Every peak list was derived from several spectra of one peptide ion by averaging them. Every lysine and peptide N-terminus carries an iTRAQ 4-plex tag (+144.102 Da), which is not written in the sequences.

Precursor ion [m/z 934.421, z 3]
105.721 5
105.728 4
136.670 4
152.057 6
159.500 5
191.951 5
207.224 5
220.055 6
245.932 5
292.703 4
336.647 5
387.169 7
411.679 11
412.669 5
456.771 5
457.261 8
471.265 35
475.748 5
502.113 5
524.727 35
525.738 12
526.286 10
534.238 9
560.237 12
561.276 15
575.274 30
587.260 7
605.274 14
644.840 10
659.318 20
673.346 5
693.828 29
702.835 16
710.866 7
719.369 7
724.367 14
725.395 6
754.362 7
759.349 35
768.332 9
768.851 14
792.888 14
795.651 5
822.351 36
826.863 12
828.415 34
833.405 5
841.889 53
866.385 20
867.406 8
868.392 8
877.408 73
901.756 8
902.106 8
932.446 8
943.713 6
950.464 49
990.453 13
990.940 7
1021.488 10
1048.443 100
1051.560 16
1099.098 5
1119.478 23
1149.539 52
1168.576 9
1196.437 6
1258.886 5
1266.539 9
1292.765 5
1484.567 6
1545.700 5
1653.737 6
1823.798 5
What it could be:
1) SRS[Phospho]PVDSPVPASMFAPEPSS[Phospho]PGAAR (0.60)
2) S[Phospho]RSPVDSPVPASMFAPEPSS[Phospho]PGAAR (0.15)
3) SRSPVDS[Phospho]PVPASMFAPEPSS[Phospho]PGAAR (0.05)
4) anything else (0.20)
The doubt is over which residue is modified.
From protein: GTP-binding protein 1 (Gtpbp1, O08582) | Position in protein: 6-30 | Protein's organism: Mus musculus
Interpreted peaks (best match): y10 1048.443; b15++ 877.408; b14++ 841.889; b9 1149.539; y10-H3PO4 950.464; y8 822.351; y5 471.265; b13-H2O++ 759.349; y10++ 524.727; b15-H3PO4++ 828.415; b9++ 575.274; b12-H2O++ 693.828; y11 1119.478; b6 866.385; b11++ 659.318; b9-H3PO4 1051.560; b12++ 702.835; y8-H3PO4 724.367; PASMFA internal 605.274; b17++ 990.453; y11++ 560.237; y16++ 826.863; b8++ 525.738; y8++ 411.679; b9-H3PO4++ 526.286; y12-H3PO4 1168.576; y12 1266.539; PASMF internal 534.238; b3-H3PO4 457.261; b15-H2O++ 868.392; precursor-H3PO4+++ 901.756; PASM internal 387.169; b17++ iso1 990.940; b13-H3PO4++ 719.369

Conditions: The sample was obtained from Mus musculus. Peptide fragmentation: HCD.